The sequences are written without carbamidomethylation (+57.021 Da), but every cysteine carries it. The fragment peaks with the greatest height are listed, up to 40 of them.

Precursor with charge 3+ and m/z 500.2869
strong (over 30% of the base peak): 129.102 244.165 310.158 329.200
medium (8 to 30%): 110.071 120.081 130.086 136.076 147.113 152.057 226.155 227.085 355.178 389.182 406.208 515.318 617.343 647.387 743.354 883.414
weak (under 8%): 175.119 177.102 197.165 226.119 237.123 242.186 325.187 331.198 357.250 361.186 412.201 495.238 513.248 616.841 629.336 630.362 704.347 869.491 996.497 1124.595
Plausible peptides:
* KLPSGFK[Biotin]GTIPK, 0.90
Elemental formula: C70H115N17O17S
Precursor error: +0.7 ppm
Explained intensity: 54%
Protein match: Death-inducer obliterator 1 (Dido1, Q8C9B9)
Position in protein: 586-597
Precursor neutral mass: 1497.839 Da
Explained peaks: 120.081 imm(F) | 129.102 y1-H2O | 130.086 y1-NH3 | 147.113 y1 | 226.155 y2-H2O | 242.186 b2 | 244.165 y2 | 357.250 y3 | 389.182 internal PSGF | 495.238 internal K[Biotin]GT-H2O | 513.248 internal K[Biotin]GT | 515.318 y5 | 629.336 y10++ | 630.362 b6 | 743.354 internal PSGFK[Biotin] | 869.491 y6 | 1124.595 b9-H2O

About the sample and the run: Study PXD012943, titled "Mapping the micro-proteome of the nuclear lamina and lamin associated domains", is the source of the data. Sample from Mus musculus. The protease here was trypsin. Tandem mass spectra were obtained on LTQ Orbitrap by means of HCD fragmentation.